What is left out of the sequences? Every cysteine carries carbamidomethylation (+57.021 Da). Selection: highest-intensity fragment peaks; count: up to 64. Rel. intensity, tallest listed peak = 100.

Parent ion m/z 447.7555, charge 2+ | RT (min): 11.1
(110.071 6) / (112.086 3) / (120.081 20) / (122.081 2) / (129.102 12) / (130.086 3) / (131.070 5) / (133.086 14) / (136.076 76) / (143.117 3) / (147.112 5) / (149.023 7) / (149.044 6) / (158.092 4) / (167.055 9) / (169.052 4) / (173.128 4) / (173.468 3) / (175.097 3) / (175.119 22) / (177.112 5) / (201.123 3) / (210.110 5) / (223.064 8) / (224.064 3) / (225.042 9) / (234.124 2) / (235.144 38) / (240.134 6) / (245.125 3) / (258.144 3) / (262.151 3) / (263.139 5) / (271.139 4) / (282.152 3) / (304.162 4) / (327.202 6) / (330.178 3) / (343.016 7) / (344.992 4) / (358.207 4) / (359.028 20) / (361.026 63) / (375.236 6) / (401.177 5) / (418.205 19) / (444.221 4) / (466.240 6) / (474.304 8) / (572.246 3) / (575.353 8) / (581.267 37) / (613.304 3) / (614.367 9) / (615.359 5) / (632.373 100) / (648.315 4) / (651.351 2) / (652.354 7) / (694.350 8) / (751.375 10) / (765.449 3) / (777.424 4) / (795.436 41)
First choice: VYGTVLSR
ID confidence: 99%
Next best: nothing close
Modifications: none | Elemental formula: C40H67N11O12 | Monoisotopic mass: 893.4971 Da | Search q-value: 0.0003 | Protein match: Alpha-aminoadipic semialdehyde synthase, mitochondrial (Aass, Q99K67) | Observed mass: 893.496 Da | Residues whose order the peaks leave open: none
Assigned peaks: 175.119: y(1)+ | 262.151: y(2)+ | 375.236: y(3)+ | 474.304: y(4)+ | 575.353: y(5)+ | 632.373: y(6)+ | 795.436: y(7)+ | 263.139: b(2)+ | 158.092: y(1)-NH3+ | 358.207: y(3)-NH3+ | 614.367: y(6)-H2O+ | 777.424: y(7)-H2O+ | 245.125: b(2)-H2O+ | 235.144: a(2)+ | 173.128: int(TV-CO) | 201.123: int(TV) | 240.134: int(GTV-H2O) | 258.144: int(GTV) | 112.086: immonium R-NH3 | 136.076: immonium Y

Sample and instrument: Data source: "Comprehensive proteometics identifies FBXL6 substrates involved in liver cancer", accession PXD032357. Species of origin: Mus musculus. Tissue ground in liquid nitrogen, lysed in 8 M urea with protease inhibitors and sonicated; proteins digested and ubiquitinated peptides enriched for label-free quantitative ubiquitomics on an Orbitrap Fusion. Experimental condition: material: liver tissue; health: tumour-adjacent tissue. Digestion enzyme: trypsin. Instrument: Orbitrap Fusion (fragmentation by HCD).